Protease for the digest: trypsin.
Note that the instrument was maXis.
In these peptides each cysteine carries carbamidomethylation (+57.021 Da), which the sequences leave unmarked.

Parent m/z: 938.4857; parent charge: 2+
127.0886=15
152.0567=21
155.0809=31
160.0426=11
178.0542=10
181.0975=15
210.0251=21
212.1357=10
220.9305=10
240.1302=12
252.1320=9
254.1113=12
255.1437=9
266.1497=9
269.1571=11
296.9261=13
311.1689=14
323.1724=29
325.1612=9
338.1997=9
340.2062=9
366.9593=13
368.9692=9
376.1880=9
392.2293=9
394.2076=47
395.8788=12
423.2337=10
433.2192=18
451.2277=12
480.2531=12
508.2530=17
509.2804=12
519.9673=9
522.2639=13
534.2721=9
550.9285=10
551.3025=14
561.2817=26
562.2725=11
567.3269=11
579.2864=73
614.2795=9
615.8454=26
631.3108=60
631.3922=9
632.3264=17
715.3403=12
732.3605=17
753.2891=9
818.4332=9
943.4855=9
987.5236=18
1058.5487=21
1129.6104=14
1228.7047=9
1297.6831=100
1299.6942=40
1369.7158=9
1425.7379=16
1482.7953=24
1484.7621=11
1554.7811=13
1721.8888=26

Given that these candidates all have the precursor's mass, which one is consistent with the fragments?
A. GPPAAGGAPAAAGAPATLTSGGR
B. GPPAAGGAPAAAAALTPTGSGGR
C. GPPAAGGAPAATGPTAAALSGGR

Option B.

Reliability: very high, 99%
Peak assignments: 376.1880 y(4)+, 433.2192 y(5)+ +G, 534.2721 y(6)+ +T, 631.3108 y(7)+ +P, 732.3605 y(8)+ +T, 987.5236 y(11)+ +AAL, 1058.5487 y(12)+ +A, 1129.6104 y(13)+ +A, 1297.6831 y(15)+ +PA, 1425.7379 y(17)+ +GA, 1482.7953 y(18)+ +G, 1721.8888 y(21)+ +PAA, 155.0809 b(2)+ +GP, 252.1320 b(3)+ +P, 323.1724 b(4)+ +A, 394.2076 b(5)+ +A, 451.2277 b(6)+ +G, 508.2530 b(7)+ +G, 579.2864 b(8)+ +A, 614.2795 y(7)-NH3+, 715.3403 y(8)-NH3+, 561.2817 b(8)-H2O+, 127.0886 a(2)+, 423.2337 a(6)+, 480.2531 a(7)+, 266.1497 PPA internal, 311.1689 APAA internal